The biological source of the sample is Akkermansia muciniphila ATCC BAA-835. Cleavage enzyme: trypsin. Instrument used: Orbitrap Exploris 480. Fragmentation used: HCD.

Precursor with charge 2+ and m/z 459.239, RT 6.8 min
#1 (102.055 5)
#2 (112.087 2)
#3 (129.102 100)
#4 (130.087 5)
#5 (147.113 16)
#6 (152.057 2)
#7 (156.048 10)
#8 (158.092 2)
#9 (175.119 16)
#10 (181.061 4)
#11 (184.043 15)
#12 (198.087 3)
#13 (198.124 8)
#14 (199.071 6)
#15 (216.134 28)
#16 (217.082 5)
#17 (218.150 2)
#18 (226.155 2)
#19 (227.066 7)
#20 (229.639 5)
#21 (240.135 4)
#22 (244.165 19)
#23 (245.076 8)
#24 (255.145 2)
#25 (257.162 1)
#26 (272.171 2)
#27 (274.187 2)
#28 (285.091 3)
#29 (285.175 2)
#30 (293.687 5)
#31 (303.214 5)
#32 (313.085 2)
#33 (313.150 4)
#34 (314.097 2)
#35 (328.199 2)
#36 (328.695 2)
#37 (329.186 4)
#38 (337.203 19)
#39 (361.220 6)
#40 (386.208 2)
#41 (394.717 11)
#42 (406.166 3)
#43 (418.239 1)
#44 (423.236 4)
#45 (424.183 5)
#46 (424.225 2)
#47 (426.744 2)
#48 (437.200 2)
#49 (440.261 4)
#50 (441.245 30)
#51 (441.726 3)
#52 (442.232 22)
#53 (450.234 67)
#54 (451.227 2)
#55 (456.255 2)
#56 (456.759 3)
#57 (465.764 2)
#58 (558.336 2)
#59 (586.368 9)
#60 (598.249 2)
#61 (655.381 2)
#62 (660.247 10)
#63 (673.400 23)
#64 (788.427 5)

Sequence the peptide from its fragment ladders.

The neutral mass of the precursor (m/z 459.239, 2+) is 916.463 Da.

Reading from the C-terminal end, the y series starts at water plus a proton (19.018):
y1 175.119: +156.101 = R
y2 274.187: +99.068 = V
y3 361.220: +87.033 = S
y5 586.368: +225.148 = perhaps K + P (order unknown)
y6 673.400: +87.032 = S
y7 788.427: +115.027 = D
Step from the last y ion to MH+: 129.04 = E

Together the steps give EDS[gap 225.148]SVR, with each open stretch written as its mass.

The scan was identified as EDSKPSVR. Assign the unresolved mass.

225.148 Da is KP, whose residues add up to 225.148.
Whole peptide: calculated 916.461 Da, measured 916.463.

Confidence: 99%
Identified fragments: a1 (102.06) | imm. R-NH3 (112.09) | y1-NH3 (158.09) | y1 (175.12) | internal-SK-H2O (198.12) | internal-SK (216.13) | a2 (217.08) | internal-KP (226.16) | b2-H2O (227.07) | y4^2 (229.64) | b2 (245.08) | y2-NH3 (257.16) | y2 (274.19) | y5-NH3^2 (285.18) | y5^2 (293.69) | b3-H2O (314.10) | y6-H2O^2 (328.20) | y6^2 (337.20) | y3 (361.22) | y7^2 (394.72) | y4-H2O (440.26) | y4-NH3 (441.25) | p-H2O^2 (450.23) | y5 (586.37) | y6 (673.40) | y7 (788.43)